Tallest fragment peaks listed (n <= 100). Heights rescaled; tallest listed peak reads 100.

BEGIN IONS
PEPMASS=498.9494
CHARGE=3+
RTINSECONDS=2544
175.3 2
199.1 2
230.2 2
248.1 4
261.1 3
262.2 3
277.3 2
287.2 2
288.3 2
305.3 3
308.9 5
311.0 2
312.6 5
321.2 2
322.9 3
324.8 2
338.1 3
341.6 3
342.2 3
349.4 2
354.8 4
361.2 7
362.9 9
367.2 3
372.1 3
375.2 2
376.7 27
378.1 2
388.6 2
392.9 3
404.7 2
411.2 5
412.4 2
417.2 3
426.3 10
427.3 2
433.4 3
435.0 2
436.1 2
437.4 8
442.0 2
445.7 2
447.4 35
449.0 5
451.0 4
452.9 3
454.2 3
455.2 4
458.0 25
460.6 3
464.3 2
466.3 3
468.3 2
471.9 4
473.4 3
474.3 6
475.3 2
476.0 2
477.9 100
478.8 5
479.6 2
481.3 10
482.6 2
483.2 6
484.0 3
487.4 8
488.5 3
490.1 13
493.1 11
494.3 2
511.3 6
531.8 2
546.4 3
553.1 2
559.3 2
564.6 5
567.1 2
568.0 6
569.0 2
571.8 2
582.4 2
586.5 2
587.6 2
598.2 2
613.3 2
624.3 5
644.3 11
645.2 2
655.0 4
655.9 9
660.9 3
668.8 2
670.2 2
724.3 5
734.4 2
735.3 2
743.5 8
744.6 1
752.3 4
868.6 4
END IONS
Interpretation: (+229.16)-HGEAQVK(+42.01)IWR
Confidence in the match: 99%
Modifications: a TMT 6/10/11-plex tag on the N-terminus and acetylation on K7
Formula: C65[13C]4H108N19[15N]O17
Calculated monoisotopic mass: 1493.8306 Da
Precursor mass error: -2.8 ppm
Explained intensity: 18%
Bond coverage: 6 of 9
Explained peaks:
361.2: y2
367.2: b1
376.7: b5 2+
426.3: b6 2+
474.3: y3
475.3: y3 M+1
493.1: parent-H2O 3+
624.3: b4
644.3: y4
645.2: y4 M+1
743.5: y5
744.6: y5 M+1
752.3: b5

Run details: organism=Homo sapiens. Cell lysates digested, acetyl-lysine peptides enriched with an antibody, TMT-10plex labelled with a pooled bridge channel, analysed by LC-MS/MS on an Orbitrap Fusion. The sample: material: cells; health: high grade serous ovarian cancer; extract: acetyl-lysine peptide enrichment (acetylome); multiplexed conditions: cell line pairs (platinum-sensitive and resistant), carboplatin 8 h, 24 h or vehicle, plus bridge channel. Digestion was done with trypsin. Tandem mass spectra were obtained on Orbitrap Fusion by means of CID fragmentation. Fragments were measured at unit resolution, so match them within 0.5 m/z.